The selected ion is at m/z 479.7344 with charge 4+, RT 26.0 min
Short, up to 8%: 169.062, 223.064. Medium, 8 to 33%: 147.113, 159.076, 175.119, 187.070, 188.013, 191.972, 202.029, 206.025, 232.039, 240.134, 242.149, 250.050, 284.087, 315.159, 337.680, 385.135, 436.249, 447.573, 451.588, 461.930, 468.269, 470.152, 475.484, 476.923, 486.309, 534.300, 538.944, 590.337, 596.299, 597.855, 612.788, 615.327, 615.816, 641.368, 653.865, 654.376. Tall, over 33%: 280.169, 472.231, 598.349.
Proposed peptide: EGDGEAKSAKPGDDVRER (firm, 99%)
Chemical formula: C76H126N26O32
Error: +2.8 ppm
Share of listed intensity explained: 50%
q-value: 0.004
Protein: Succinyl-CoA:3-ketoacid coenzyme A transferase 1, mitochondrial (OXCT1, P55809)
Residues: 287-304
Residues the ladder does not order: G4-E5, A6-K7, S8-K10, P11-D13, V15-E17
Assignments: 159.076 = a2; 169.062 = b2-H2O; 175.119 = y1; 187.070 = b2; 280.169 = y4++; 284.087 = b3-H2O; 315.159 = y8+++; 337.680 = y5++; 385.135 = internal PGDD; 470.152 = b5-H2O; 472.231 = y8++; 475.484 = prec-NH3++++; 476.923 = y13+++; 538.944 = y15+++; 596.299 = y17+++; 612.788 = b13-H2O++; 615.327 = y11++

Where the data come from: The study covers Homo sapiens and Mus musculus. The proteins had been digested by trypsin. The instrument used was Q Exactive.